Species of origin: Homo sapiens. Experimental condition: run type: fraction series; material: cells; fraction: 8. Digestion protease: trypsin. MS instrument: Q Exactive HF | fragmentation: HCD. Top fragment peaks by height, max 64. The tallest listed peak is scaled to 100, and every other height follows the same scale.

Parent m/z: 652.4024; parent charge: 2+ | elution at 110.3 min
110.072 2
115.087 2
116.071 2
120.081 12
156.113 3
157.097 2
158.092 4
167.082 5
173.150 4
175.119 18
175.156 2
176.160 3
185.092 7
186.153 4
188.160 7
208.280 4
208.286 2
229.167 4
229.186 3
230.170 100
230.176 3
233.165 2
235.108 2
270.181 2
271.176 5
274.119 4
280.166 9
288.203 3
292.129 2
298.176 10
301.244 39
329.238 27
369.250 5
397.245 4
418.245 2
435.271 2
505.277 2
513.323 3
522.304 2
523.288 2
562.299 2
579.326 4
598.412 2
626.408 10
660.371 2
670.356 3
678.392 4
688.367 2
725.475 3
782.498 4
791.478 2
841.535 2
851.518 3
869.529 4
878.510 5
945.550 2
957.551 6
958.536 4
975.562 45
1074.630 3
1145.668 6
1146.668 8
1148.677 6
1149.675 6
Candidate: [TMT6plex]-VPSLVGSFIR - 99%
Elemental formula: C58[13C]4H103N14[15N]O15
Calculated monoisotopic mass: 1302.7863 Da
Precursor error: +3.1 ppm
Intensity explained: 80%
Backbone bonds with an ion: 9 of 9
Neutral mass: 1302.790 Da
Residues whose order the peaks leave open: none
Fragment matches:
110.072 2 ?
115.087 2 ?
116.071 2 ?
120.081 12 immonium F
156.113 3 ?
157.097 2 internal VG
158.092 4 y1-NH3
167.082 5 internal PS-H2O
173.150 4 ?
175.119 18 y1
175.156 2 ?
176.160 3 ?
185.092 7 internal PS
186.153 4 ?
188.160 7 ?
208.280 4 ?
208.286 2 ?
229.167 4 ?
229.186 3 ?
230.170 100 cleaved tag
230.176 3 ?
233.165 2 ?
235.108 2 internal SF
270.181 2 internal LVG
271.176 5 y2-NH3
274.119 4 internal GSF-H2O
280.166 9 internal PSL-H2O
288.203 3 y2
292.129 2 internal GSF
298.176 10 internal PSL
301.244 39 a1
329.238 27 b1
369.250 5 ?
397.245 4 internal PSLV
418.245 2 y3-NH3
435.271 2 y3
505.277 2 y4-NH3
513.323 3 b3
522.304 2 y4
523.288 2 ?
562.299 2 y5-NH3
579.326 4 y5
598.412 2 a4
626.408 10 b4
660.371 2 ?
670.356 3 ?
678.392 4 y6
688.367 2 ?
725.475 3 b5
782.498 4 b6
791.478 2 y7
841.535 2 a7
851.518 3 b7-H2O
869.529 4 b7
878.510 5 y8
945.550 2 ?
957.551 6 y9-H2O
958.536 4 y9-NH3
975.562 45 y9
1074.630 3 ?
1145.668 6 ?
1146.668 8 ?
1148.677 6 ?
1149.675 6 ?